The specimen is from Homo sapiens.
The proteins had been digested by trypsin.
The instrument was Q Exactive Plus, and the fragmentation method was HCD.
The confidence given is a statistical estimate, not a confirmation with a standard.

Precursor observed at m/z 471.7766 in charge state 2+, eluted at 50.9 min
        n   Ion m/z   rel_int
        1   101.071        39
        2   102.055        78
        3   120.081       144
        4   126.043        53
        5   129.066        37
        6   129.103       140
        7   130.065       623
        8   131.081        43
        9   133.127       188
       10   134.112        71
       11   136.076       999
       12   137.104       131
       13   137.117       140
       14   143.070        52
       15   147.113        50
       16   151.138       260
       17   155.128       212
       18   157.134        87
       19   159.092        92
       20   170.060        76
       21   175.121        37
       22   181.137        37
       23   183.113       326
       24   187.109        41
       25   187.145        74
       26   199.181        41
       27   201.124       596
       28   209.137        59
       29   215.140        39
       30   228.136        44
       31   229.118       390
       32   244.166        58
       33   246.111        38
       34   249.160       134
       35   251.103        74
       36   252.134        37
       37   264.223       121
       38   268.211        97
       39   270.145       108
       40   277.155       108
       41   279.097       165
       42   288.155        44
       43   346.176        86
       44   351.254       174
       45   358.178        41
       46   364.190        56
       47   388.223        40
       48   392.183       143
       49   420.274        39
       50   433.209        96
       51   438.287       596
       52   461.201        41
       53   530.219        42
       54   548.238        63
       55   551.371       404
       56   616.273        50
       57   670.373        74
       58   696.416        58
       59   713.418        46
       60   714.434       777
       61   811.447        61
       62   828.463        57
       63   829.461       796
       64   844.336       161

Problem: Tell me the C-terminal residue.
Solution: Lysine, i.e. K.

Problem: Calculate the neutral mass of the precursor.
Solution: 941.539 Da = 2 × (m/z − 1.00728).

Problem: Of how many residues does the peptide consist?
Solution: 8 residues in total.

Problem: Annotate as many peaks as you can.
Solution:
* 133.127 = y1-H2O
* 134.112 = y1-NH3
* 136.076 = immonium Y
* 151.138 = y1
* 201.124 = a2
* 229.118 = b2
* 249.160 = internal YL-CO
* 251.103 = internal DY-CO
* 264.223 = y2
* 270.145 = internal LSS-H2O
* 277.155 = internal YL
* 279.097 = internal DY
* 288.155 = internal LSS
* 351.254 = y3
* 364.190 = a3
* 392.183 = b3
* 420.274 = y4-H2O
* 438.287 = y4
* 551.371 = y5
* 714.434 = y6
* 811.447 = y7-H2O
* 829.461 = y7

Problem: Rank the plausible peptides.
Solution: LDYLSSLK[Label:2H(4)] [secure, 99%]

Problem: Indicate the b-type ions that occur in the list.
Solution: b2 and b3.

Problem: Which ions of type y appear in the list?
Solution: y1, y2, y3, y4, y5, y6 and y7.

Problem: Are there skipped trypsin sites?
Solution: No missed cleavages.

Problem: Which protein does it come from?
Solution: Amino acid transporter heavy chain SLC3A2 (SLC3A2, P08195), residues 248 to 255.